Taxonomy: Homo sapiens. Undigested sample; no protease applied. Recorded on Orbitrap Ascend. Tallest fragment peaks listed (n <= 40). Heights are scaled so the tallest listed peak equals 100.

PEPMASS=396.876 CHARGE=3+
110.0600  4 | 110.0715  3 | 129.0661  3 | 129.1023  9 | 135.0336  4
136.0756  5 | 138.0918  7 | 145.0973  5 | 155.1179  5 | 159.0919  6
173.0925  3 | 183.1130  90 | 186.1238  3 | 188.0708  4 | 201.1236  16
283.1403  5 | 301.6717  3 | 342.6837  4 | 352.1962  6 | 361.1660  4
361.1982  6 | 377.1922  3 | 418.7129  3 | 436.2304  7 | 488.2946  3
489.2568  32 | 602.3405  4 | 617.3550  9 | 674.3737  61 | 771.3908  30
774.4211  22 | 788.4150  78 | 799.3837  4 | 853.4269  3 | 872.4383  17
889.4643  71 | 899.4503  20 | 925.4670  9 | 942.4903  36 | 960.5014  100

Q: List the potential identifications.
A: EVATNGKQRW [0.99]

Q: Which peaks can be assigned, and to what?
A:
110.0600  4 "unassigned" | 110.0715  3 "unassigned" | 129.0661  3 "unassigned" | 129.1023  9 "unassigned" | 135.0336  4 "unassigned"
136.0756  5 "unassigned" | 138.0918  7 "unassigned" | 145.0973  5 "internal-AT-CO" | 155.1179  5 "unassigned" | 159.0919  6 "imm(W)"
173.0925  3 "internal-AT" | 183.1130  90 "unassigned" | 186.1238  3 "internal-GK" | 188.0708  4 "unassigned" | 201.1236  16 "a2"
283.1403  5 "unassigned" | 301.6717  3 "unassigned" | 342.6837  4 "unassigned" | 352.1962  6 "unassigned" | 361.1660  4 "unassigned"
361.1982  6 "y2" | 377.1922  3 "unassigned" | 418.7129  3 "unassigned" | 436.2304  7 "y7-H2O^2+" | 488.2946  3 "unassigned"
489.2568  32 "y3" | 602.3405  4 "unassigned" | 617.3550  9 "y4" | 674.3737  61 "y5" | 771.3908  30 "y6-NH3"
774.4211  22 "unassigned" | 788.4150  78 "y6" | 799.3837  4 "unassigned" | 853.4269  3 "unassigned" | 872.4383  17 "y7-NH3"
889.4643  71 "y7" | 899.4503  20 "unassigned" | 925.4670  9 "unassigned" | 942.4903  36 "y8-H2O" | 960.5014  100 "y8"

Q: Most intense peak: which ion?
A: The peak at m/z 960.5014 is y8: the last 8 residues (ATNGKQRW), charge 1+.